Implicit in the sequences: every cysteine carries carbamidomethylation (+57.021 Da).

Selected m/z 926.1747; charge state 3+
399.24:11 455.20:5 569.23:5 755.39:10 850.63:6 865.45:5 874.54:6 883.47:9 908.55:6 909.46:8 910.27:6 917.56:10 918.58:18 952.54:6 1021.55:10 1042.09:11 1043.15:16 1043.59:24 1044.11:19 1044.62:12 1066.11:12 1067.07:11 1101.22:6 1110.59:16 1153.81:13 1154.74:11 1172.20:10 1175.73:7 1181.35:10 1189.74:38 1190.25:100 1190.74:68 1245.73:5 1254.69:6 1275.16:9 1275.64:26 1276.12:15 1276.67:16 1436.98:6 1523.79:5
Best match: [+43.0058]-ELLPVVDSLELALSTPVAGGEGVAQLR
Match confidence: tentative, 40%
Not ruled out: none
Precursor neutral mass: 2775.502 Da
Fragment ions: y12 1153.81 | y13 +T 1254.69 | y21²⁺ 1042.09 | y24²⁺ +PVV 1189.74 | b3 +[+43.0058]-ELL 399.24 | b24²⁺ 1181.35 | y5-NH3 569.23 | y7-NH3 755.39 | b24-H2O²⁺ 1172.20 | a10 1110.59 | y12 M+1 1154.74

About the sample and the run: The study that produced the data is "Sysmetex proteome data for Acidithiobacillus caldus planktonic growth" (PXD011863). The material is from Acidithiobacillus caldus. Sample conditions: material: planktonic cells. Protease used: trypsin. Instrument = LTQ Orbitrap Elite. Low-resolution MS/MS; allow 0.5 m/z on fragment masses.